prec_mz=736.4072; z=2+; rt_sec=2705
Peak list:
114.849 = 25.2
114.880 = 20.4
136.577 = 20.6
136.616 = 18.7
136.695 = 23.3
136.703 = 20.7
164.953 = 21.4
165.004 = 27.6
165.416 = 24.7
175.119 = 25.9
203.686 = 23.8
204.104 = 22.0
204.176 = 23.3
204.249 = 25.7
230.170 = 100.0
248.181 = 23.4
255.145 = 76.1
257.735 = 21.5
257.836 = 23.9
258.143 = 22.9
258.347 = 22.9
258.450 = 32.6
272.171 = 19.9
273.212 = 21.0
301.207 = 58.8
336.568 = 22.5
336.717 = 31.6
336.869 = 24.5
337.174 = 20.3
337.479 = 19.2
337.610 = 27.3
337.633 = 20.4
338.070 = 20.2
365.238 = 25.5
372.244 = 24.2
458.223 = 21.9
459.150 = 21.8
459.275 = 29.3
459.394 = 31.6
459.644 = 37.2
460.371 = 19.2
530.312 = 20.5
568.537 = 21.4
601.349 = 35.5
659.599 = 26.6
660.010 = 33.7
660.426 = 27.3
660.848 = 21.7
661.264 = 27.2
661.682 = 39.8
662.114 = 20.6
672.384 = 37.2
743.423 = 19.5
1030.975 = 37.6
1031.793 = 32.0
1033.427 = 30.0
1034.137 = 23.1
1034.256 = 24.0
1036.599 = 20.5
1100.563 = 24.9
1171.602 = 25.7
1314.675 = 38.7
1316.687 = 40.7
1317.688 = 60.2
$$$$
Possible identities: {"(tmt)-AASAAAATTSPAPR": 0.99}
Modifications: a TMT 6/10/11-plex tag on the N-terminus
Theoretical neutral mass: 1470.7993 Da
Matched intensity: 28%
Backbone bonds with an ion: 9 of 13
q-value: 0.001
Stretches of unproven order: T8-A12
Labelled peaks: 175.119 y1, 230.170 tag ion, 255.145 y2-NH3, 272.171 y2, 273.212 a1, 301.207 b1, 372.244 b2, 459.275 b3, 530.312 b4, 601.349 b5, 672.384 b6, 743.423 b7, 1100.563 y12, 1171.602 y13

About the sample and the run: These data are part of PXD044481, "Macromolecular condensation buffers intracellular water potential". Taxon: Mus musculus. Cleavage enzyme: trypsin. Tandem mass spectra were obtained on Q Exactive by means of HCD fragmentation.